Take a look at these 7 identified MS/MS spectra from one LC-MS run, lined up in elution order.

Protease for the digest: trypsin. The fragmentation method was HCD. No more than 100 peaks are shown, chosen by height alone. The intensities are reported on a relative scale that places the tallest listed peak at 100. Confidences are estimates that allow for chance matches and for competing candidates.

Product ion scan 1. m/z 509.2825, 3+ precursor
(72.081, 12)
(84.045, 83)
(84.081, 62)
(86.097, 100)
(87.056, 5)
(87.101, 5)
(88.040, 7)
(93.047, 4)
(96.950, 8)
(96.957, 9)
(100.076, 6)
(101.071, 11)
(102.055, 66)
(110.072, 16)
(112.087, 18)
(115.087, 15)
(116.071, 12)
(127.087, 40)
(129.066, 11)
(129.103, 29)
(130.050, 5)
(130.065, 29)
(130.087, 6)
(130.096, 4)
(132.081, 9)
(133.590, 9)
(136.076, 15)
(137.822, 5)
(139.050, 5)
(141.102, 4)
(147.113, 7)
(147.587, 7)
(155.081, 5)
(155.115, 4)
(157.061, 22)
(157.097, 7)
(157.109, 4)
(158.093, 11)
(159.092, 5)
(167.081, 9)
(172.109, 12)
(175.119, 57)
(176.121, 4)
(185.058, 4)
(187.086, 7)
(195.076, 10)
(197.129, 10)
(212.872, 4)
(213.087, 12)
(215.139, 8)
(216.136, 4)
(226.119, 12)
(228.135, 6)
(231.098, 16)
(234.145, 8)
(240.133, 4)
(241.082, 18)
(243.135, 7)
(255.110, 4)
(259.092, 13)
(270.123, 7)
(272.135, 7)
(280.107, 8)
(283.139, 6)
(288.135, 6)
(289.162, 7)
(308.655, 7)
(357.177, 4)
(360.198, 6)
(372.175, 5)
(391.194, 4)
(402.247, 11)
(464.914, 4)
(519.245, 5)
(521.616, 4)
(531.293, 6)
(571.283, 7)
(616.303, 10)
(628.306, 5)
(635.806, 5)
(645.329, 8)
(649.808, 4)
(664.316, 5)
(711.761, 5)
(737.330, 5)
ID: TTGTSAPPQGLLGLGR
Certainty: good
Backbone bonds with an ion: 4 of 15
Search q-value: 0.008
Assignments: 175.119 = y1; 402.247 = y4; 519.245 = b6; 616.303 = b7; 157.109 = y1-H2O; 158.093 = y1-NH3; 84.045 = Imm-Q-NH3; 86.097 = Imm-L/I; 101.071 = Imm-Q; 112.087 = Imm-R-NH3; 87.101 = Imm-L/I 13C; 176.121 = y1 13C

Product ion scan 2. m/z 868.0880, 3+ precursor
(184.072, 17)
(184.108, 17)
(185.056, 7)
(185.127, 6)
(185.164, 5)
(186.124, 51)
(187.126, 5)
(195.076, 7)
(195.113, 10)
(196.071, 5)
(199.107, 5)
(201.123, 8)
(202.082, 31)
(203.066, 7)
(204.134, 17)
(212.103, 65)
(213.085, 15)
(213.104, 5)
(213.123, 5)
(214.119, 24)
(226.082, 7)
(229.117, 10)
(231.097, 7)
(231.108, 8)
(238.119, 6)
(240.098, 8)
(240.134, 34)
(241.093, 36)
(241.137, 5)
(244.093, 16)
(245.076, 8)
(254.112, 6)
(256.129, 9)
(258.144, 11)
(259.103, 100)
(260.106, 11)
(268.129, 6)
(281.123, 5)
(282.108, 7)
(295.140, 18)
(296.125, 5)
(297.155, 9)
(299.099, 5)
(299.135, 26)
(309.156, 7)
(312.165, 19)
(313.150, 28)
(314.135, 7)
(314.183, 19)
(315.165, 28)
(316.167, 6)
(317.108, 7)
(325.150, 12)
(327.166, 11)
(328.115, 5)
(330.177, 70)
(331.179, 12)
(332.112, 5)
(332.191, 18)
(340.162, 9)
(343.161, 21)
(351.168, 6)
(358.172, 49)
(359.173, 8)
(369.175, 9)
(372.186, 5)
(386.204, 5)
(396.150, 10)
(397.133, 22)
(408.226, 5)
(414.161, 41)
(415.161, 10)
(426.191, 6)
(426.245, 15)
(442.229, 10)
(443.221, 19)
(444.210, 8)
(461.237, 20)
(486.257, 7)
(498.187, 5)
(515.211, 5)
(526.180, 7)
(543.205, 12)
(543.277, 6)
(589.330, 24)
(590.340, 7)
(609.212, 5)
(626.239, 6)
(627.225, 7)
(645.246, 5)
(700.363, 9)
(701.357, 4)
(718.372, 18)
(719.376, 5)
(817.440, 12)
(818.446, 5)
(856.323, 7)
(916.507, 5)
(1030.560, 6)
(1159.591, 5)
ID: GSNVIPNSDETETVENVVEKEQGK
Certainty: good
Backbone bonds with an ion: 11 of 23
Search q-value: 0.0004
Assignments: 204.134 = y2; 332.191 = y3; 461.237 = y4; 589.330 = y5; 718.372 = y6; 817.440 = y7; 916.507 = y8; 1030.560 = y9; 1159.591 = y10; 259.103 = b3; 358.172 = b4; 186.124 = y2-H2O; 314.183 = y3-H2O; 315.165 = y3-NH3; 443.221 = y4-H2O; 444.210 = y4-NH3; 700.363 = y6-H2O; 241.093 = b3-H2O; 340.162 = b4-H2O; 231.108 = a3; 330.177 = a4; 281.123 = internal PNS-H2O; 299.099 = internal NSD-H2O; 299.135 = internal PNS; 317.108 = internal NSD; 325.150 = internal VEN-H2O; 343.161 = internal VEN; 386.204 = internal KEQ; 414.161 = internal PNSD; 442.229 = internal VENV; 486.257 = internal VEKE; 543.205 = internal PNSDE; 187.126 = y2-H2O 13C; 260.106 = b3 13C; 316.167 = y3-NH3 13C; 331.179 = a4 13C; 359.173 = b4 13C; 415.161 = internal PNSD 13C; 719.376 = y6 13C; 818.446 = y7 13C

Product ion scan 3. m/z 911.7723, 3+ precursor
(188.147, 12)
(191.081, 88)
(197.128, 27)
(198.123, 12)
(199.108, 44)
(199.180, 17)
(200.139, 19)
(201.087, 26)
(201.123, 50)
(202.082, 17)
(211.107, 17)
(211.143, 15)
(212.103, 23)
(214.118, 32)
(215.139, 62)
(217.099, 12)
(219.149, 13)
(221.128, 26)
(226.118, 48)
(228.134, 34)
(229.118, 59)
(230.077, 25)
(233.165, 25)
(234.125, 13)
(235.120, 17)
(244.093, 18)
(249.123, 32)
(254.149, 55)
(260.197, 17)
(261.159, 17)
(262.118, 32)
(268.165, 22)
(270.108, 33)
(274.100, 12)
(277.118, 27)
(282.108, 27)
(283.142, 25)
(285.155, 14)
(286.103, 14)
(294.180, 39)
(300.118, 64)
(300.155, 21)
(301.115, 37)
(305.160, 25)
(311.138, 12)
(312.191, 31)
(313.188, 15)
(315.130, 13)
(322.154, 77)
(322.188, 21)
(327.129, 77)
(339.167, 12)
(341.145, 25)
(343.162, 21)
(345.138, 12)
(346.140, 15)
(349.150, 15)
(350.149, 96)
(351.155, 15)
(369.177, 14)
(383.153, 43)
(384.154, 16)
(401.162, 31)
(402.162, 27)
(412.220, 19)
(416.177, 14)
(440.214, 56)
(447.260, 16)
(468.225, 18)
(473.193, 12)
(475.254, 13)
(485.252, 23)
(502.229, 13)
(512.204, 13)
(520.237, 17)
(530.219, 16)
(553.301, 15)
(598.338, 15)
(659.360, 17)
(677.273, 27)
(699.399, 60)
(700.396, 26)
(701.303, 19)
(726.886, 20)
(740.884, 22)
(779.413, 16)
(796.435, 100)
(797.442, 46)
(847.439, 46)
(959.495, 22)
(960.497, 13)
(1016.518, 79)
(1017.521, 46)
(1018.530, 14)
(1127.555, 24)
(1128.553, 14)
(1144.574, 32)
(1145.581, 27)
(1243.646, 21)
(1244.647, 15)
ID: LDATANDIPSDTFEVQGYPTLYFR
Certainty: good
Backbone bonds with an ion: 11 of 23
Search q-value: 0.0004
Assignments: 322.188 = y2; 485.252 = y3; 598.338 = y4; 796.435 = y6; 959.495 = y7; 1016.518 = y8; 1144.574 = y9; 1243.646 = y10; 229.118 = b2; 300.155 = b3; 701.303 = b7; 305.160 = y2-NH3; 468.225 = y3-NH3; 779.413 = y6-NH3; 1127.555 = y9-NH3; 211.107 = b2-H2O; 201.123 = a2; 282.108 = internal PSD-H2O; 285.155 = internal VQG; 294.180 = internal PTL-H2O; 300.118 = internal PSD; 301.115 = internal AND; 312.191 = internal PTL; 343.162 = internal NDI; 349.150 = internal QGY; 402.162 = internal TAND; 440.214 = internal NDIP; 475.254 = internal YPTL; 677.273 = internal PSDTFE; 797.442 = y6 13C; 960.497 = y7 13C; 1017.521 = y8 13C; 1018.530 = y8 13C2; 1128.553 = y9-NH3 13C; 1145.581 = y9 13C; 1244.647 = y10 13C

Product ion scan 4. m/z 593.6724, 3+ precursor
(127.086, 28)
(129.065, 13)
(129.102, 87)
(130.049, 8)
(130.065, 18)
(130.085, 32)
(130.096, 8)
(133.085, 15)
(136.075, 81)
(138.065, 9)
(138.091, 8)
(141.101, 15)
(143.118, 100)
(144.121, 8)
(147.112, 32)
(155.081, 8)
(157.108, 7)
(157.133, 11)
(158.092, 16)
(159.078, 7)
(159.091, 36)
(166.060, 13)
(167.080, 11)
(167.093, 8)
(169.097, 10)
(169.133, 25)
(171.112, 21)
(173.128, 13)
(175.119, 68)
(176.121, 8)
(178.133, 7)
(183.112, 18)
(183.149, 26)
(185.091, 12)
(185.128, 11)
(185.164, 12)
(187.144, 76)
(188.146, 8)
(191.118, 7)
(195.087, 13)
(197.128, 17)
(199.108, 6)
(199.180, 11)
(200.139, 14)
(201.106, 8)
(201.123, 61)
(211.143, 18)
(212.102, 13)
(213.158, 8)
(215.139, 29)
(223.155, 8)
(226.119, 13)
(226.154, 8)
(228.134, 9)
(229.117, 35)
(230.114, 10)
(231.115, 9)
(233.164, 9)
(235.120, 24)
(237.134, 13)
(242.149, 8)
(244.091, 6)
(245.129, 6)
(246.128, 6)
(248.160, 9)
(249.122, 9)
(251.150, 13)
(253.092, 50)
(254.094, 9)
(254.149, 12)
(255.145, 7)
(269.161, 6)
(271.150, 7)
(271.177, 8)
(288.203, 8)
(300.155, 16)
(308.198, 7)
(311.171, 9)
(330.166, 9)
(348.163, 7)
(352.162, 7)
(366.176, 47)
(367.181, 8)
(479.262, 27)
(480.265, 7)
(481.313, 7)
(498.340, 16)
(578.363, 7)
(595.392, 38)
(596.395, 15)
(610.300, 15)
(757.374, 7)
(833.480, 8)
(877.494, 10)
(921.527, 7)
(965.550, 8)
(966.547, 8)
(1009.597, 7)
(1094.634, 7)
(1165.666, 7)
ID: DHILMFVTQVPPLLR
Certainty: firm
Backbone bonds with an ion: 9 of 14
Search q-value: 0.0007
Assignments: 175.119 = y1; 288.203 = y2; 498.340 = y4; 595.392 = y5; 253.092 = b2; 366.176 = b3; 479.262 = b4; 610.300 = b5; 757.374 = b6; 157.108 = y1-H2O; 158.092 = y1-NH3; 271.177 = y2-NH3; 481.313 = y4-NH3; 578.363 = y5-NH3; 348.163 = b3-H2O; 176.121 = y1 13C; 254.094 = b2 13C; 367.181 = b3 13C; 480.265 = b4 13C; 596.395 = y5 13C

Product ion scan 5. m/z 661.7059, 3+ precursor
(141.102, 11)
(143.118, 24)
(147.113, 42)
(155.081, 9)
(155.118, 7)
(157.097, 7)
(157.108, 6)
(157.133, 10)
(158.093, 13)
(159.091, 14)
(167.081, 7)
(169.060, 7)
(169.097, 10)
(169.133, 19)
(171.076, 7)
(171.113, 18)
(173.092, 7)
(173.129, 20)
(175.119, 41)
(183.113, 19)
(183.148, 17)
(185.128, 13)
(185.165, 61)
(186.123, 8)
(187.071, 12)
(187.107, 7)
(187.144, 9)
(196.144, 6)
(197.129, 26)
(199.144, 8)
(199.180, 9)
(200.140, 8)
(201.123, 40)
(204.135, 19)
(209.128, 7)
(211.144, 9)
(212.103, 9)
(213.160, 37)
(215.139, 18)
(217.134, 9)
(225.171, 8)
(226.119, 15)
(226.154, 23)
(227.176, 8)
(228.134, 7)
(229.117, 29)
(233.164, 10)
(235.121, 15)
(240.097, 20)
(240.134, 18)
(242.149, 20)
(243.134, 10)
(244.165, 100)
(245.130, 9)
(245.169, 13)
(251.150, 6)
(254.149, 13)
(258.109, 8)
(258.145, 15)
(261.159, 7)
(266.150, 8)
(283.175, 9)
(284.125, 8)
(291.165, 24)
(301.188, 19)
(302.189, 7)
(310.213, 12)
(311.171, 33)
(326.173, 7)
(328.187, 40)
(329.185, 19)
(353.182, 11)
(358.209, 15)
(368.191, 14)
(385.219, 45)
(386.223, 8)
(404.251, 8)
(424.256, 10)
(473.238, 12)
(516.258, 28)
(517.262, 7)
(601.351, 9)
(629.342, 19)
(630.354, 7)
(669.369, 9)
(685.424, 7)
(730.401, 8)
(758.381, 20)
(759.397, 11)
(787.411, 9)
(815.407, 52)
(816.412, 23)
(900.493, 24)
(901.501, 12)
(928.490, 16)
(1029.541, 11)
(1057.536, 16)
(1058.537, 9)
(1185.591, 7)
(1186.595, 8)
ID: RIDMIEGLEQIAGLSIPK
Certainty: firm
Backbone bonds with an ion: 11 of 17
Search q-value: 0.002
Assignments: 147.113 = y1; 244.165 = y2; 685.424 = y7; 385.219 = b3; 516.258 = b4; 629.342 = b5; 758.381 = b6; 815.407 = b7; 928.490 = b8; 1057.536 = b9; 1185.591 = b10; 226.154 = y2-H2O; 669.369 = y13-NH3 2+; 368.191 = b3-NH3; 601.351 = a5; 787.411 = a7; 900.493 = a8; 1029.541 = a9; 240.134 = internal GLS-H2O; 242.149 = internal IAG; 258.145 = internal GLS; 245.169 = y2 13C; 386.223 = b3 13C; 517.262 = b4 13C; 816.412 = b7 13C; 901.501 = a8 13C; 1058.537 = b9 13C; 1186.595 = b10 13C

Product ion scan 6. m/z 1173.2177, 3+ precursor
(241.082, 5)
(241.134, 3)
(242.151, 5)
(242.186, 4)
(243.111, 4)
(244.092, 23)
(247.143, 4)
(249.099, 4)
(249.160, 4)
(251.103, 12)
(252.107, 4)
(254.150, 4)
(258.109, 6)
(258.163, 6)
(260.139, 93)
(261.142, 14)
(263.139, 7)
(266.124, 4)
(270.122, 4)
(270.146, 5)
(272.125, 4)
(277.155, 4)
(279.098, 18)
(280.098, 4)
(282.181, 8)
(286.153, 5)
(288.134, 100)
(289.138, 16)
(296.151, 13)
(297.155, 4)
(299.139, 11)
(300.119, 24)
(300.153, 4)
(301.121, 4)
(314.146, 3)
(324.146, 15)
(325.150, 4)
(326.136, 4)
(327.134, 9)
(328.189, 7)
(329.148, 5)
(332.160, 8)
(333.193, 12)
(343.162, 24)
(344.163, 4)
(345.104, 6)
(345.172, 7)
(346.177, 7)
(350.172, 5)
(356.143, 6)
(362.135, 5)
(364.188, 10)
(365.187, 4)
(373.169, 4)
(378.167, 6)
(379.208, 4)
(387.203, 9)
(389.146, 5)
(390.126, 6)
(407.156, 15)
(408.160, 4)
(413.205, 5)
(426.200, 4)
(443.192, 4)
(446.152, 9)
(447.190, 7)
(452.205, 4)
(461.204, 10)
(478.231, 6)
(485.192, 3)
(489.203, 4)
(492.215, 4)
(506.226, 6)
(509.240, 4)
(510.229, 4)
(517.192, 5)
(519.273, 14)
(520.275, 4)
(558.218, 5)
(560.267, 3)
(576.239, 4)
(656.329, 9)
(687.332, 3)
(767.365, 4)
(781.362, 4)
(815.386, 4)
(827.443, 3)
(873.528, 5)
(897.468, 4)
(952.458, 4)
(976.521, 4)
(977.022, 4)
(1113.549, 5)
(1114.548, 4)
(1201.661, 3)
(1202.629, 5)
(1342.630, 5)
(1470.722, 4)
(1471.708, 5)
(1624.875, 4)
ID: TWVQDYVSLYYATDNDIKNDSELQHWWK
Certainty: good
Backbone bonds with an ion: 9 of 27
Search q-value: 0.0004
Assignments: 333.193 = y2; 519.273 = y3; 260.139 = y3 2+; 656.329 = y4; 897.468 = y6; 1113.549 = y8; 1342.630 = y10; 1470.722 = y11; 288.134 = b2; 387.203 = b3; 767.365 = y5-NH3; 270.122 = b2-H2O; 1471.708 = b12-H2O; 332.160 = internal YVS-H2O; 343.162 = internal VQD; 345.104 = internal DND; 346.177 = internal SLY-H2O; 350.172 = internal YVS; 364.188 = internal SLY; 378.167 = internal DYV; 379.208 = internal LQH; 407.156 = internal QDY; 446.152 = internal TDND; 452.205 = internal QHW; 506.226 = internal VQDY; 510.229 = internal HWW; 289.138 = b2 13C; 344.163 = internal VQD 13C; 408.160 = internal QDY 13C; 520.275 = y3 13C; 1114.548 = y8 13C

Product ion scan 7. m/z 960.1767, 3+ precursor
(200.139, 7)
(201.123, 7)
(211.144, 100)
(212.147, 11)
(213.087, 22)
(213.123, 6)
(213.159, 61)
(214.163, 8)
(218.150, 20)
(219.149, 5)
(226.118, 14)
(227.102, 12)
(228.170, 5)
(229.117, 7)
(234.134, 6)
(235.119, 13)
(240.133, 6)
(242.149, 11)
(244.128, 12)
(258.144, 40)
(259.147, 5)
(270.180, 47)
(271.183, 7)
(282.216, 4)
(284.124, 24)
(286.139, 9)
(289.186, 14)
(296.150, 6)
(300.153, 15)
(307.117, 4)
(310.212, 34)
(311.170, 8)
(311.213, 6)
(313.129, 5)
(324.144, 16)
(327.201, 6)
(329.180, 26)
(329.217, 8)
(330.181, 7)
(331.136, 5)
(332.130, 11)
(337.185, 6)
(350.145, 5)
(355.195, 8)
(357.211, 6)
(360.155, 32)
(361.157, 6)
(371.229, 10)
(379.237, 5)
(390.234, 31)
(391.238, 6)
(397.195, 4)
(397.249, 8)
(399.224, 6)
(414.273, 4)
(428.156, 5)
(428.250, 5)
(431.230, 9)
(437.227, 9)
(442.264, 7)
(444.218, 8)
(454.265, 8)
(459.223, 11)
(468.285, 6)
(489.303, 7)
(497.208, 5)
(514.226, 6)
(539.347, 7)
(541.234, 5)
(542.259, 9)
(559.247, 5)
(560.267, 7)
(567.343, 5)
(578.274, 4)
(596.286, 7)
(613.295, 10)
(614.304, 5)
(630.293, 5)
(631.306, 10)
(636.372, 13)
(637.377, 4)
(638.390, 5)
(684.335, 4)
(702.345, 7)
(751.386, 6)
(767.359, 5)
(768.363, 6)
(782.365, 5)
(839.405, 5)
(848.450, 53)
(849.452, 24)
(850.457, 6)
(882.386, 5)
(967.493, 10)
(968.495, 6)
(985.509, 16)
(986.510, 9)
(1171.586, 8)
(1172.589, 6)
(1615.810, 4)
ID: VIGEPIVSGLALDGSWLWHPDFVTAAK
Certainty: firm
Backbone bonds with an ion: 11 of 26
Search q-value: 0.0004
Assignments: 218.150 = y2; 289.186 = y3; 390.234 = y4; 489.303 = y5; 636.372 = y6; 848.450 = y8; 985.509 = y9; 1171.586 = y10; 213.159 = b2; 270.180 = b3; 399.224 = b4; 200.139 = y2-H2O; 201.123 = y2-NH3; 967.493 = y9-H2O; 371.229 = a4; 226.118 = internal VSG-H2O; 240.133 = internal SGL-H2O; 242.149 = internal GLA; 244.128 = internal VSG; 258.144 = internal SGL; 284.124 = internal GEP; 286.139 = internal LDG; 300.153 = internal IGE; 310.212 = internal PIV; 329.180 = internal SGLA; 350.145 = internal HPD; 357.211 = internal IVSG; 360.155 = internal PDF; 437.227 = internal LWH; 454.265 = internal PIVSG; 459.223 = internal PDFV; 560.267 = internal PDFVT; 631.306 = internal PDFVTA; 214.163 = b2 13C; 259.147 = internal SGL 13C; 271.183 = b3 13C; 311.213 = internal PIV 13C; 330.181 = internal SGLA 13C; 361.157 = internal PDF 13C; 391.238 = y4 13C; 637.377 = y6 13C; 849.452 = y8 13C; 850.457 = y8 13C2; 968.495 = y9-H2O 13C; 986.510 = y9 13C; 1172.589 = y10 13C